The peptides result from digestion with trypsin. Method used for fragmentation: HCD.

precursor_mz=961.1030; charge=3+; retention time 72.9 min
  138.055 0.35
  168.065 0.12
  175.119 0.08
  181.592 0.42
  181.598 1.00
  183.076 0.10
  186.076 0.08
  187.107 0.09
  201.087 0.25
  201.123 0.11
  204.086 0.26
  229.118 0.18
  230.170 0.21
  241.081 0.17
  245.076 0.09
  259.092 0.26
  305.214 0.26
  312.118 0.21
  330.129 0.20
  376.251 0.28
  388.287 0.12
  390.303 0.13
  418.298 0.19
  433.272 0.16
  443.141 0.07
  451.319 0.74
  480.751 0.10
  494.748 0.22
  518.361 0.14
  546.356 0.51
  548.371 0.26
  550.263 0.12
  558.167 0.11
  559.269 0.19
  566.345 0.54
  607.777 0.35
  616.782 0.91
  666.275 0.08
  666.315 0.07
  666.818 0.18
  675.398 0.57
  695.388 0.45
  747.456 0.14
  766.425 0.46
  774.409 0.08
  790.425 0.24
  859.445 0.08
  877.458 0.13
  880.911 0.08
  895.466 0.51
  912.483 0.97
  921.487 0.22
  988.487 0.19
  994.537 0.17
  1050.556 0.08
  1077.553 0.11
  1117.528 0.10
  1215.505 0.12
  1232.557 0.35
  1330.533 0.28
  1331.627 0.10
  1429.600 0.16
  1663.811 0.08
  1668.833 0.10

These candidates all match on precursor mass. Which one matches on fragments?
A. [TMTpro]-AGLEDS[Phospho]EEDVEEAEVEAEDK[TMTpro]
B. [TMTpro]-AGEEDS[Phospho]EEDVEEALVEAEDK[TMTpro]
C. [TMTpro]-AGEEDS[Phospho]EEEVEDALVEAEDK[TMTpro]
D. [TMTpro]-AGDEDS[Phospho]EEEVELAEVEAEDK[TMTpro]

Option: A; peptide: [TMTpro]-AGLEDS[Phospho]EEDVEEAEVEAEDK[TMTpro]. Match counts for b and y ions: 14 for A, 8 for B, 8 for C and 8 for D.

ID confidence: 99%
Peak labels: y1+ at 451.319, b4+ at 675.398, y2+ at 566.345, y5+ at 895.466, b3+ at 546.356, y4+ at 766.425, y3+ at 695.388, b9-H3PO4+ at 1232.557, b9+ at 1330.533, b1+ at 376.251, tag ion at 305.214, internal-EE at 259.092, internal-EA at 201.087, b5+ at 790.425, internal-EEA-H2O at 312.118, internal-EEA at 330.129, b7-H3PO4+ at 988.487, internal-VE at 229.118, internal-EE-H2O at 241.081, y6+ at 994.537, b10+ at 1429.600, b2+ at 433.272, a3+ at 518.361, y5-H2O+ at 877.458, b8+ at 1215.505, internal-VE-CO at 201.123, internal-EA-H2O at 183.076, b8-H3PO4+ at 1117.528, b10-H3PO4+ at 1331.627, internal-ED at 245.076, b6-H3PO4+ at 859.445